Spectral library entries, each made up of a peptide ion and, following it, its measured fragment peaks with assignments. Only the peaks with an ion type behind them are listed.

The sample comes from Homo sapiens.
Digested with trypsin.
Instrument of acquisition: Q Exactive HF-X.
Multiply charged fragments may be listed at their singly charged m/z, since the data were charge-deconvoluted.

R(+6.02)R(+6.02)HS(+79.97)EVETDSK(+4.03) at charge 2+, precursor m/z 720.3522
238.176 280 (y2)
325.255 105 (b2)
454.249 107 (y4)
493.739 85 (b7²⁺)
531.337 121 (b4-H3PO4)
583.291 98 (y5)
711.344 199 (p-H2O²⁺)
1104.561 1000 (b9-H3PO4)
1191.589 297 (b10-H3PO4)
1202.545 447 (b9)
Assignment confidence: firm, 99%

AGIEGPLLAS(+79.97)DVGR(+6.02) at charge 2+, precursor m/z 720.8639
211.144 65 (int PL)
238.162 99 (y2)
242.151 220 (b3)
243.134 65 (int IE)
268.169 67 (int GPL)
300.158 73 (int GIE)
337.234 194 (y3)
452.255 37 (y4)
458.270 49 (y9-H3PO4²⁺)
507.265 82 (y9²⁺)
521.283 108 (y5-H3PO4)
592.315 645 (y6-H3PO4)
619.257 107 (y5)
690.293 95 (y6)
705.400 383 (y7-H3PO4)
803.383 157 (y7)
818.482 69 (y8-H3PO4)
915.540 613 (y9-H3PO4)
972.562 1000 (y10-H3PO4)
1013.509 150 (y9)
1070.534 242 (y10)
1101.604 319 (y11-H3PO4)
1181.566 64 (y11-H2O)
Assignment confidence: firm, 99%